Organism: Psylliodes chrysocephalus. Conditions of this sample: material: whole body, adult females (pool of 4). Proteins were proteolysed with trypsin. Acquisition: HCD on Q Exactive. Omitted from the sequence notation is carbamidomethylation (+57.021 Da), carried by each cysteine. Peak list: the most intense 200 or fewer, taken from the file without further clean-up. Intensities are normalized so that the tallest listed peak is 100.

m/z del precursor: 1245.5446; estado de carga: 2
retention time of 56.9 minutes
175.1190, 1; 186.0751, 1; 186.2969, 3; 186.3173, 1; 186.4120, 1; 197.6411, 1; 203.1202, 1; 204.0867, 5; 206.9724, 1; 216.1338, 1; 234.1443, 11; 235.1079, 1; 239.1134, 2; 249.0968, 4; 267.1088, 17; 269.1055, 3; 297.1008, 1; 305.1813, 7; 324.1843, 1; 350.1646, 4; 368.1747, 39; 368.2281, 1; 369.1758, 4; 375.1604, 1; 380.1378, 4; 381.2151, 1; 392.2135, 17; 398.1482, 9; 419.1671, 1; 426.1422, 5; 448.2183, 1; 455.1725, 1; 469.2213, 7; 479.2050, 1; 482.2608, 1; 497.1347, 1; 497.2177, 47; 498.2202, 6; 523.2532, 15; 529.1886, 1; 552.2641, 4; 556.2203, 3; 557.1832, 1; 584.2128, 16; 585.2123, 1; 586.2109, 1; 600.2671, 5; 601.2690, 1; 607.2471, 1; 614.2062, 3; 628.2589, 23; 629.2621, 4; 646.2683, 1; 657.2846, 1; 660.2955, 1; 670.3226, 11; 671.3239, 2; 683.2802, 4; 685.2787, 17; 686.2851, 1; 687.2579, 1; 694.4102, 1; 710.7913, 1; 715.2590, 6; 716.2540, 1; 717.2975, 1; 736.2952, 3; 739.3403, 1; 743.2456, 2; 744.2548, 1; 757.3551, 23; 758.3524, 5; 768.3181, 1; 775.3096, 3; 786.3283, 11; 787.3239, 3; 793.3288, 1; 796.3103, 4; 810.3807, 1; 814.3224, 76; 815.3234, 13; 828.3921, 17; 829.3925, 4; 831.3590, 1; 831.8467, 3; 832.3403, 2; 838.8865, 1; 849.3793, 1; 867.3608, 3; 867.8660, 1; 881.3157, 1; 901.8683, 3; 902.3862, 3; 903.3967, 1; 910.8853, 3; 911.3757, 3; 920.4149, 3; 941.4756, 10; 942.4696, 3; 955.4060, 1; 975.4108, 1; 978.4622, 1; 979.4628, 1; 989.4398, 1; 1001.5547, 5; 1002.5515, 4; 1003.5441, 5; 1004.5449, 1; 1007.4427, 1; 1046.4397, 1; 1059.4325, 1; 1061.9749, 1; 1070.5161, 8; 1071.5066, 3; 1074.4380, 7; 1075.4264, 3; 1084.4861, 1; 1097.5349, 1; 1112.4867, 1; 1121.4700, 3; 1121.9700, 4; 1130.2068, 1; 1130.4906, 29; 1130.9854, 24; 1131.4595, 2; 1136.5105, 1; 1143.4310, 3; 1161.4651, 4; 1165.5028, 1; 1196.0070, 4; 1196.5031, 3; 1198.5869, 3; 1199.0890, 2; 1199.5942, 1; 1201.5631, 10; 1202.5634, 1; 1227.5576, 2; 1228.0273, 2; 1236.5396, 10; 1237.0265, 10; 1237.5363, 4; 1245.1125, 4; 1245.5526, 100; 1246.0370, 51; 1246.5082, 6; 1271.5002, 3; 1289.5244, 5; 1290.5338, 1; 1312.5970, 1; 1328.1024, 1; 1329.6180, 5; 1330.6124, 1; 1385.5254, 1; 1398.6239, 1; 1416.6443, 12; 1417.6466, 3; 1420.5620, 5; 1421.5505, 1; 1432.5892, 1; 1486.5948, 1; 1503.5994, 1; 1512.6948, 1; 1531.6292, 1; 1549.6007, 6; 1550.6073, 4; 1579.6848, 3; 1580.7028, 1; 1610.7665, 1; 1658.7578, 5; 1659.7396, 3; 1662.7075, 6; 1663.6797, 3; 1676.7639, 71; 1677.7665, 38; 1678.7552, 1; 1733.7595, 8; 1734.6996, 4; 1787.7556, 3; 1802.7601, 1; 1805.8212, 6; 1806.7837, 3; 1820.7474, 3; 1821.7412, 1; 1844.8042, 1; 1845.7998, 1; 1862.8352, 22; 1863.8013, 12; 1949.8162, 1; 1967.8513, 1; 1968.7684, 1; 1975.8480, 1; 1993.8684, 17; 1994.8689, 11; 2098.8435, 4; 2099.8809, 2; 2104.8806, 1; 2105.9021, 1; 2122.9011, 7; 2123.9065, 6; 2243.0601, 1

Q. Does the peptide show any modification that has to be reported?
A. None.

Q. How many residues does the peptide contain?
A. Length: 22 residues.

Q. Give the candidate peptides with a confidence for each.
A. VMHEMGEPYSQMELASFMSASK (99%)

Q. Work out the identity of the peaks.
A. 203.1202 (a2), 216.1338 (y2-H2O), 234.1443 (y2), 235.1079 (internal SF), 239.1134 (internal HE-CO), 249.0968 (internal HE-H2O), 267.1088 (internal HE), 269.1055 (internal MH), 305.1813 (y3), 350.1646 (b3-H2O), 368.1747 (b3), 369.1758 (b3 13C), 380.1378 (internal MHE-H2O), 392.2135 (y4), 398.1482 (internal MHE), 455.1725 (internal HEMG), 469.2213 (a4), 479.2050 (b4-H2O), 497.2177 (b4), 498.2202 (b4 13C), 523.2532 (y5), 529.1886 (internal MHEM), 600.2671 (a5), 601.2690 (a5 13C), 628.2589 (b5), 629.2621 (b5 13C), 657.2846 (a6), 670.3226 (y6), 671.3239 (y6 13C), 685.2787 (b6), 686.2851 (b6 13C), 710.7913 (b12++), 736.2952 (internal PYSQME), 739.3403 (y7-H2O), 757.3551 (y7), 758.3524 (y7 13C), 775.3096 (b13++), 786.3283 (a7), 796.3103 (b7-H2O), 810.3807 (y8-H2O), 814.3224 (b7), 815.3234 (b7 13C), 828.3921 (y8), 829.3925 (y8 13C), 831.8467 (b14++), 838.8865 (y15++), 867.3608 (b15++), 867.8660 (b15++ 13C), 910.8853 (b16++), 911.3757 (b8), 941.4756 (y9), 975.4108 (b17-H2O++), 1046.4397 (a9), 1070.5161 (y10), 1074.4380 (b9), 1130.4906 (y20++), 1130.9854 (y20++ 13C), 1161.4651 (b10), 1196.0070 (y21++), 1196.5031 (y21++ 13C), 1201.5631 (y11), 1202.5634 (y11 13C), 1236.5396 (parent-H2O++), 1289.5244 (b11), 1290.5338 (b11 13C), 1312.5970 (y12-NH3), 1329.6180 (y12), 1330.6124 (y12 13C), 1416.6443 (y13), 1417.6466 (y13 13C), 1420.5620 (b12), 1549.6007 (b13), 1550.6073 (b13 13C), 1658.7578 (y15-H2O), 1659.7396 (y15-NH3), 1662.7075 (b14), 1676.7639 (y15), 1677.7665 (y15 13C), 1802.7601 (b16-H2O), 1805.8212 (y16), 1820.7474 (b16), 1821.7412 (b16 13C), 1844.8042 (y17-H2O), 1845.7998 (y17-H2O 13C), 1862.8352 (y17), 1949.8162 (b17-H2O), 1975.8480 (y18-H2O), 1993.8684 (y18), 1994.8689 (y18 13C), 2122.9011 (y19), 2123.9065 (y19 13C)